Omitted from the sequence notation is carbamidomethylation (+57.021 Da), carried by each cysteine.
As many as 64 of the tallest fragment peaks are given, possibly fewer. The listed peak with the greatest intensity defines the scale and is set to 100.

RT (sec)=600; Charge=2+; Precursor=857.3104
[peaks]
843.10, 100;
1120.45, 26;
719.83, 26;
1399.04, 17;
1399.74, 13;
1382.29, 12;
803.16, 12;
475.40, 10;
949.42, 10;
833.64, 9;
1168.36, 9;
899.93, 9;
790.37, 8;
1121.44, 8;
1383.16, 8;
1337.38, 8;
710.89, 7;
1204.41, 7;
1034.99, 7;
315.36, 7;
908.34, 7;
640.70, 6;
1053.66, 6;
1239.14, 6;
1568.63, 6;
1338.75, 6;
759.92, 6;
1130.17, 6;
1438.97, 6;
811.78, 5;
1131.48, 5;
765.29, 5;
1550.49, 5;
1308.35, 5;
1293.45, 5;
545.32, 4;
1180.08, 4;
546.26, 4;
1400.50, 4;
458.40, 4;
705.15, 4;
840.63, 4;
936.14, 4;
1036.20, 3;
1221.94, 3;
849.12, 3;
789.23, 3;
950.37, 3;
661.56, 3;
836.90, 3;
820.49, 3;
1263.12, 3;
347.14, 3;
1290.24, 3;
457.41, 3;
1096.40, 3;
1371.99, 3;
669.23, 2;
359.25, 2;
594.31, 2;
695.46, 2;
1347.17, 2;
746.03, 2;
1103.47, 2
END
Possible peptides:
* DCTGCGNCQDACPAK (99%)
Formula: C62H100N22O27S4 | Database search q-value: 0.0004 | Organism: Acetobacterium wieringae | Neutral mass: 1712.606 Da | Termini: one end was not made by the enzyme
Assigned peaks: 315.36: y3+ +PAK, 789.23: y7+, 949.42: y8+ +C, 1120.45: y10+ +GN, 1337.38: y12+ +GC, 669.23: y12++, 719.83: y13++ +T, 594.31: b5+, 765.29: b7+ +GN, 1168.36: b10+ +CQD, 1103.47: y10-NH3+, 359.25: b3-H2O+, 908.34: b8-NH3+, 1382.29: b12-NH3+, 1550.49: b14-NH3+, 475.40: y4+ or y8++, 950.37: y8+ iso1, 1121.44: y10+ iso1, 1383.16: b12-NH3+ iso1

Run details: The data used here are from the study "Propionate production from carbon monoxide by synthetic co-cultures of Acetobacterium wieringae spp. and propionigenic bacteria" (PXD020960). The study covers Acetobacterium wieringae and Anaerotignum neopropionicum DSM 3847. Recorded for this sample: strain: Acetobacterium wieringae strain JM + Anaerotignum neopropionicum DSM 3847; material: cell pellet; treatment: carbon monoxide with 20 mM acetate; medium: basal medium with 1 mM formate, 0.1 g/L yeast extract, 20 mM acetate, CO/N2/CO2 (50:30:20) headspace; time: day 15; extract: SDS lysate, in-gel trypsin digest; fraction: gel slice 1. The proteins underwent trypsin digestion. Fragmentation by CID; spectra measured on LTQ Orbitrap. Expect fragment mass errors of up to 0.5 m/z.